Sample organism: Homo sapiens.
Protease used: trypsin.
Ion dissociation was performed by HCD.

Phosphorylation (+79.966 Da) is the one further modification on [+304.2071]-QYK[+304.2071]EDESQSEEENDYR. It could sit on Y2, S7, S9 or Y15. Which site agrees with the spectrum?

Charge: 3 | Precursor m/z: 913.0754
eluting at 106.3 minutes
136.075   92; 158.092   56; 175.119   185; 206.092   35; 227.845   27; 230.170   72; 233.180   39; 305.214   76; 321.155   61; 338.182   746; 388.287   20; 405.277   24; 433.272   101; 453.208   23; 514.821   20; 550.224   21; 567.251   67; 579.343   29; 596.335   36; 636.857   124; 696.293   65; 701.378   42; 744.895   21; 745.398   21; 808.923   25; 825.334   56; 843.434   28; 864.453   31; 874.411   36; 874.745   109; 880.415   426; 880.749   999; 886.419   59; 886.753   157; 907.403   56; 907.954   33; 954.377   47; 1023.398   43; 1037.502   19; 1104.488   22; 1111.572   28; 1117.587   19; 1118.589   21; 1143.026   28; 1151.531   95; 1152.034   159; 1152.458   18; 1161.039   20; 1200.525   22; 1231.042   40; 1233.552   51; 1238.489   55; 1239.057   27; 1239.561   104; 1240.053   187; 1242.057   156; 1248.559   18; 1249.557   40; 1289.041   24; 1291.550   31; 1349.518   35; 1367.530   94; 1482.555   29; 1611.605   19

The modification is placed on S9, which gives [+304.2071]-QYK[+304.2071]EDESQS[+79.9663]EEENDYR. Agreement with b7²⁺ at 744.895 and b8²⁺ at 808.923 is found for S9 but not for S7. On the basis of y2 at 338.182, y4 at 567.251 and y5 at 696.293, the site that fits is S9, not Y15. Evidence: b2 at 596.335, b5²⁺ at 636.857 and b6²⁺ at 701.378. Fits S9. Does not fit Y2.

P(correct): 99%
Assigned peaks:
* 136.075 = Y immonium
* 158.092 = y1-NH3
* 175.119 = y1
* 305.214 = cleaved tag
* 321.155 = y2-NH3
* 338.182 = y2
* 405.277 = a1
* 433.272 = b1
* 453.208 = y3
* 514.821 = b3²⁺
* 550.224 = y4-NH3
* 567.251 = y4
* 579.343 = b4²⁺
* 596.335 = b2
* 636.857 = b5²⁺
* 696.293 = y5
* 701.378 = b6²⁺
* 744.895 = b7²⁺
* 745.398 = b7²⁺+i
* 808.923 = b8²⁺
* 825.334 = y6
* 843.434 = b9-H3PO4²⁺
* 880.415 = precursor-H3PO4³⁺
* 880.749 = precursor-H3PO4³⁺+i
* 907.403 = precursor-NH3³⁺
* 907.954 = b10-H3PO4²⁺
* 954.377 = y7
* 1023.398 = y8-H3PO4
* 1151.531 = b14-H3PO4²⁺
* 1152.034 = b14-H3PO4²⁺+i
* 1200.525 = b14²⁺
* 1238.489 = y10-H3PO4
* 1367.530 = y11-H3PO4
* 1482.555 = y12-H3PO4
* 1611.605 = y13-H3PO4